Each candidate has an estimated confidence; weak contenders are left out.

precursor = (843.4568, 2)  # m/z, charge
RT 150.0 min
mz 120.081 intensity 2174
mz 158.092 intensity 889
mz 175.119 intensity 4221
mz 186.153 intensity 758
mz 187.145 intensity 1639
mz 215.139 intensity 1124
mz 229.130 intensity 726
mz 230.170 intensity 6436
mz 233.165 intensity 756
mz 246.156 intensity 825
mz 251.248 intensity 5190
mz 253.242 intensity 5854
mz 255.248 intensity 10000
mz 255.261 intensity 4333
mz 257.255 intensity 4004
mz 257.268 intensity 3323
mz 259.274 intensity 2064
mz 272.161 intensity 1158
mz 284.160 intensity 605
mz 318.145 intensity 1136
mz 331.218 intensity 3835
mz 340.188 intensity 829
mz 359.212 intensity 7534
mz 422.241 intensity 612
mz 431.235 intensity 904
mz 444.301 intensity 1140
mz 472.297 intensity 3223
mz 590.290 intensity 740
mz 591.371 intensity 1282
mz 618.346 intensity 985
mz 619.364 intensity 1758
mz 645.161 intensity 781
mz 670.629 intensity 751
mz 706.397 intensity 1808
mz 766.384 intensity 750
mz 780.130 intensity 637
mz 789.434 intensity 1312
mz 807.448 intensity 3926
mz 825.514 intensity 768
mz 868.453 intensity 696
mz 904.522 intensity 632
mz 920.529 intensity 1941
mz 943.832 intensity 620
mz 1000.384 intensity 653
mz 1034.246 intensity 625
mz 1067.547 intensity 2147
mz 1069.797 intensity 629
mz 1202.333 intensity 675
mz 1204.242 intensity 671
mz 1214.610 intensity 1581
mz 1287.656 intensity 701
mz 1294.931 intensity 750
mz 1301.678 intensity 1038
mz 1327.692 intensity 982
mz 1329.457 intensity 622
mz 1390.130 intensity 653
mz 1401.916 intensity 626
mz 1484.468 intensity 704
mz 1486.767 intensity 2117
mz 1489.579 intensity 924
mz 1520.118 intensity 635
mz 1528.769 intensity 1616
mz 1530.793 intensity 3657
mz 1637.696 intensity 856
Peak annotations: y1 at 175.119, y2 at 246.156, y4 at 431.235, y7 at 766.384, y10 at 1067.547, y11 at 1214.610, y12 at 1327.692, b1 at 359.212, b2 at 472.297, b3 at 619.364, b4 at 706.397, b5 at 807.448, b6 at 920.529, y1-NH3 at 158.092, y2-NH3 at 229.130, b5-H2O at 789.434, a1 at 331.218, a2 at 444.301, a3 at 591.371, imm(F) at 120.081, whole tag at 230.170
First choice: [TMT6plex]-ELFSTLFTSGQAR (confidence 0.99)
Formula: C73[13C]4H121N18[15N]O23
Backbone bonds with an ion: 9 of 12
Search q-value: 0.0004

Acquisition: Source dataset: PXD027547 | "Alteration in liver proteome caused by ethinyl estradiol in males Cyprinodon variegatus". The biological material was derived from Cyprinodon variegatus. The study asks how the synthetic estrogen ethinyl estradiol changes the liver proteome of adult male sheepshead minnow. Fish were exposed to 100 ng/L ethinyl estradiol or a DMSO solvent control for 7 days. Five pools per treatment, each of three fish, were labelled in one TMT10-plex set and split into 8 fractions. Experimental condition: run type: fraction series; material: liver; sex: male; TMT mix: 5 ethinyl estradiol 100 ng/L pools and 5 solvent control (DMSO) pools; time: 7 days exposure. Proteolysis: trypsin. Acquired on LTQ Orbitrap Elite.